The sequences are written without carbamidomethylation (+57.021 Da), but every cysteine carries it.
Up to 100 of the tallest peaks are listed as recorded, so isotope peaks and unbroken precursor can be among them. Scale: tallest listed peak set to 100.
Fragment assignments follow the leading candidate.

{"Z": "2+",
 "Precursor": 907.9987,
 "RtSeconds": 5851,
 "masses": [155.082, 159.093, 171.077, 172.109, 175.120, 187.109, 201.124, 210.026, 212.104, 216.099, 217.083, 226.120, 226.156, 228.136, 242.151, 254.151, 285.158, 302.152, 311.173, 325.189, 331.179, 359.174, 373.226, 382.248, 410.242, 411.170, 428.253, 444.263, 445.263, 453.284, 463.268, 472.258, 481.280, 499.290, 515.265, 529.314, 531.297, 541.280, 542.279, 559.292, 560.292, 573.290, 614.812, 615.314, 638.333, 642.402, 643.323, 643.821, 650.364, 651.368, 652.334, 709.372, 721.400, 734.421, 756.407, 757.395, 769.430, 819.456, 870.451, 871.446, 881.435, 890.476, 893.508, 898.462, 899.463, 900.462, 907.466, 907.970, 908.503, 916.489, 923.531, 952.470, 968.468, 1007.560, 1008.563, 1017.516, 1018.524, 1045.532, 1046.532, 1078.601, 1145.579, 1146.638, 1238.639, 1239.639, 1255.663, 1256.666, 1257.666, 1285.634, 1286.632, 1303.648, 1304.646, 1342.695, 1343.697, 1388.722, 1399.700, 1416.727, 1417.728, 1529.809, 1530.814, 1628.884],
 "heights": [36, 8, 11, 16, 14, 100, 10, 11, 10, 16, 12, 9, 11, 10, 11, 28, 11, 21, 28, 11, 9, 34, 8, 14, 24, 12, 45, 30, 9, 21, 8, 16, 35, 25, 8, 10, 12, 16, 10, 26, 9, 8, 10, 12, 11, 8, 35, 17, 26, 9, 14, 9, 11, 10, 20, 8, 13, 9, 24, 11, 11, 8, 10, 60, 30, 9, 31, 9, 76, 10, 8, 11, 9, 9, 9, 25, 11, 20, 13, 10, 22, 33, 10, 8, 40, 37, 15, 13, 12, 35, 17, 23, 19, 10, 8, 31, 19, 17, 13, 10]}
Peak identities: y2 187.109, b4 515.265, b5 643.323, b6 756.407, b7 870.451, b8 1017.516, b9 1145.579, b9^2 573.290, b11 1303.648, b11^2 652.334, b12 1416.727, b13 1529.809, b14 1628.884, b10-18^2 614.812, b11-18 1285.634, b12-17 1399.700, b10-18^2 isotope 615.314, b7 isotope 871.446, b8 isotope 1018.524, b11-18 isotope 1286.632, b11 isotope 1304.646, b12 isotope 1417.728, b13 isotope 1530.814
First choice: ITHYQLNFQTGLLVPA (0.99)
Formula: C85H131N21O23
Monoisotopic mass: 1813.9727 Da
Matched intensity: 26%
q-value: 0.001
Source protein: Fibulin-2 (FBLN2, P98095)
Protein positions: 1086-1101
Species: Homo sapiens
Measured neutral mass: 1813.983 Da
Order not fixed by the main ion series: I1-Y4, T10-G11, P15-A16

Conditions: Sampled organism(s): Homo sapiens. Experimental condition: material: decellularized lung tissue. Proteolysis was carried out with trypsin. Acquisition details: instrument Orbitrap Fusion Lumos, fragmentation HCD.